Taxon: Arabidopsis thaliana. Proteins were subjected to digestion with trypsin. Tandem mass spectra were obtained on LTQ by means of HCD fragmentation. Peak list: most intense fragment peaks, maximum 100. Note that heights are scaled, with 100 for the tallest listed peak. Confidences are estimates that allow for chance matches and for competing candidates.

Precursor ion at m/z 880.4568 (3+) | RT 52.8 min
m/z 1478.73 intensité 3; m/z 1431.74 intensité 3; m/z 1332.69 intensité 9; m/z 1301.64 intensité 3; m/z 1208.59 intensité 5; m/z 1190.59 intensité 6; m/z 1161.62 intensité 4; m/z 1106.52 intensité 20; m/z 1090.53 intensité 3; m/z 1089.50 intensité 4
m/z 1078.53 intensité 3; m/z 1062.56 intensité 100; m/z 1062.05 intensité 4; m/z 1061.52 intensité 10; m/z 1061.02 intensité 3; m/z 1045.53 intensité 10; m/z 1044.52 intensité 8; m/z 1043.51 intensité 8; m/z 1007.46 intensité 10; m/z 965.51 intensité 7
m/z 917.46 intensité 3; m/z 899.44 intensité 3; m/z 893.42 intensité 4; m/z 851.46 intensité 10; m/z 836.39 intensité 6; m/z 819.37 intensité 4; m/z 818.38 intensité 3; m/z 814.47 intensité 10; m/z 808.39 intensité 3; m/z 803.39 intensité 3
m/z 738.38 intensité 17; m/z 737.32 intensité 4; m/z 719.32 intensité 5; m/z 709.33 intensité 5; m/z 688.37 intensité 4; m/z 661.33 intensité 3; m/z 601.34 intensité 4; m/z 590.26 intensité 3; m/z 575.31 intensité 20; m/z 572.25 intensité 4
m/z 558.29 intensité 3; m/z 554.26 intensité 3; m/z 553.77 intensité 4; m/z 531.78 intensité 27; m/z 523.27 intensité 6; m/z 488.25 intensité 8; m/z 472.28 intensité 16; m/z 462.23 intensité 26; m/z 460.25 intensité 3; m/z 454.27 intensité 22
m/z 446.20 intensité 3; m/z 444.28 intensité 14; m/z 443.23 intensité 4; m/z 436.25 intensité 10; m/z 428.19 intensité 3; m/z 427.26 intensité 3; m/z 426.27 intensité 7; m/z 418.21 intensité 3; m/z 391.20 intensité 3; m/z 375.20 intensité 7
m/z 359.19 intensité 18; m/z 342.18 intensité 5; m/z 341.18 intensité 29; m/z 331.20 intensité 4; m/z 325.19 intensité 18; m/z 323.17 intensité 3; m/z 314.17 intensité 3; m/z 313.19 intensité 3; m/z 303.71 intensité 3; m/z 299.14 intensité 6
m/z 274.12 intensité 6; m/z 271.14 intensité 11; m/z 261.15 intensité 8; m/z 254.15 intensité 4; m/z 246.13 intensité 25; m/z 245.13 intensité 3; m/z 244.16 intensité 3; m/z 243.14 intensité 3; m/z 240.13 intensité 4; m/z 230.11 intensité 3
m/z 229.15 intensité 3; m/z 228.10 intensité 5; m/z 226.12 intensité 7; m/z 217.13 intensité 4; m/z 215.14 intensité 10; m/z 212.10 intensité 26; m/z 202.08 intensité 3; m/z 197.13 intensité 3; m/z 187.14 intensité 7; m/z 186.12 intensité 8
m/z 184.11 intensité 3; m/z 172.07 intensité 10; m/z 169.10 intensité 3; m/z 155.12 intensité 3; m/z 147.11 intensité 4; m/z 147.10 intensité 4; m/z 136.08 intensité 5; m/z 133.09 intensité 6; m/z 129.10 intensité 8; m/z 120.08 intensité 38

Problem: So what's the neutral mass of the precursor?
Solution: Result 2638.349 Da; calc: (m/z − 1.00728) × 3.

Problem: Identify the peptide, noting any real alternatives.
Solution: LTGSIPNSFGSFVGNVPNLYLSNNK
P(correct): 99%

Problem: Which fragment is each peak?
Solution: y9 = 1062.56 | Imm-F = 120.08 | b4-H2O = 341.18 | y9^2 = 531.78 | PN internal = 212.10 | y4 = 462.23 | b5-H2O = 454.27 | y5 = 575.31 | IPN internal = 325.19 | b4 = 359.19 | y6 = 738.38 | b5 = 472.28 | a5 = 444.28 | VGN internal = 271.14 | y9-NH3 = 1045.53 | b11 = 1061.52 | b2 = 215.14 | y7 = 851.46 | GN internal = 172.07 | y12 = 1332.69 | y2 = 261.15 | b11-H2O = 1043.51 | y1-H2O = 129.10 | PNLY internal = 488.25 | y8 = 965.51 | a2 = 187.14 | y3 = 375.20 | y9-NH3^2 = 523.27 | b12-H2O = 1190.59 | PNS internal = 299.14 | b12 = 1208.59 | Imm-Y = 136.08 | b3-H2O = 254.15 | y1 = 147.11 | PNLYL internal = 601.34 | a4 = 331.20 | y10 = 1161.62 | a3 = 244.16 | PNSF internal = 446.20 | y2-H2O = 243.14 | PN-CO internal = 184.11 | b2-H2O = 197.13 | PNSFGS internal = 590.26 | y5-NH3 = 558.29 | NS internal = 202.08 | b15 = 1478.73 | FVGN internal = 418.21 | NLY internal = 391.20

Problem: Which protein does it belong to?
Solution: Leucine-rich repeat protein FLOR 1 (FLR1, Q9LH52), residues 175 to 199 (shared; other genes: 1).

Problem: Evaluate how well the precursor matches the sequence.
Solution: A theoretical m/z of 880.4536 puts the error at +3.6 ppm.

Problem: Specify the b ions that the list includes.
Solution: b2, b4, b5, b11, b12 and b15.